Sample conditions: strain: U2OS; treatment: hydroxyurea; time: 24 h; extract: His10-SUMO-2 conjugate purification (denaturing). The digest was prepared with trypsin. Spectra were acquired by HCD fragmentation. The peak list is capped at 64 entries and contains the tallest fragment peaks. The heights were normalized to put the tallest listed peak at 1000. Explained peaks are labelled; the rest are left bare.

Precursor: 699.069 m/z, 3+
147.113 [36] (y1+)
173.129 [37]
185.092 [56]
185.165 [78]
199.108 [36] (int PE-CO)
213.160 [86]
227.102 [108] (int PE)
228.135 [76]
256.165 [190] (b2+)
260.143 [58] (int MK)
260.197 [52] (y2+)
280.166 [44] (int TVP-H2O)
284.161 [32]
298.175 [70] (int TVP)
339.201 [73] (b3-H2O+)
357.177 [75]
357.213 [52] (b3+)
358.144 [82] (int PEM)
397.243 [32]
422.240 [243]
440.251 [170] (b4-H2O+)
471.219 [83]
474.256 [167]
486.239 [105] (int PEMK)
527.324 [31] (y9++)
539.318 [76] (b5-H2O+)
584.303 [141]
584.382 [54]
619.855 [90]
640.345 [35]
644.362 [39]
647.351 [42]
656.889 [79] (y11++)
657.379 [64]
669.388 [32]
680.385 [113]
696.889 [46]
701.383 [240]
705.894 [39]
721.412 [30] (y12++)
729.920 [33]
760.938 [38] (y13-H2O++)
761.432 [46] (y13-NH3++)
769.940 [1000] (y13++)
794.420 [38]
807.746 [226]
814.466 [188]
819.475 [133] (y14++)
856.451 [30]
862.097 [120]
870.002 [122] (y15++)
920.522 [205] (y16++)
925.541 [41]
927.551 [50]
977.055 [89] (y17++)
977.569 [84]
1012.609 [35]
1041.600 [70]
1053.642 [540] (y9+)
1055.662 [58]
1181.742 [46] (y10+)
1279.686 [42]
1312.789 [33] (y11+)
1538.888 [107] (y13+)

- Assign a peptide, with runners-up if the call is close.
  (carb)-VLTTVPEMKPQGLRIEIK
How sure: 0.99